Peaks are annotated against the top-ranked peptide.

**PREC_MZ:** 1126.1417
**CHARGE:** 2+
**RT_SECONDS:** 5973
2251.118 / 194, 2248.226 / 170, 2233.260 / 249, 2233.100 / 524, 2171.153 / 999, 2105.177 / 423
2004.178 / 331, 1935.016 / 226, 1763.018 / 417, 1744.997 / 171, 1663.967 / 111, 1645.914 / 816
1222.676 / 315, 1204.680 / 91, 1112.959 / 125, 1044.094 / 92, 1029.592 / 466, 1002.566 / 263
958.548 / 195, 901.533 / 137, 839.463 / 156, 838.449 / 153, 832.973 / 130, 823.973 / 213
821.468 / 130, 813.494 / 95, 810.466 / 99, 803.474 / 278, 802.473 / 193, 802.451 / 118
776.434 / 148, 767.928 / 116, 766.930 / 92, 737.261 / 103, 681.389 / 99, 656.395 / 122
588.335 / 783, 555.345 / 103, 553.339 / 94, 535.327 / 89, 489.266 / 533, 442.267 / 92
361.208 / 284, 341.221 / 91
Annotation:
341.22  internal-IVQ
361.21  y3
442.27  internal-TIVQ
489.27  y4
535.33  b6-H2O
553.34  b6
588.34  y5
681.39  b7
802.47  y7
821.47  b9-H2O
839.46  b9
901.53  y8
958.55  y9
1029.59  y10
1204.68  b13-H2O
1222.68  b13
1645.91  b18-H2O
1663.97  b18
1745.00  b19-H2O
1763.02  b19
2004.18  b21
2105.18  b22
Likeliest peptide: AISLPAQSAGNLVAGVTIVQLTQ [99%]
PTMs: none | Calculated monoisotopic mass: 2250.2583 Da | Order taken from the database: A1-A6, S8-A9, G10-V13, T17-I18

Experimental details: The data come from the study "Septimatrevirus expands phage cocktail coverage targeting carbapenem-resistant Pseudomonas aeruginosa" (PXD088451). The protease used was trypsin. Note that the instrument was timsTOF HT.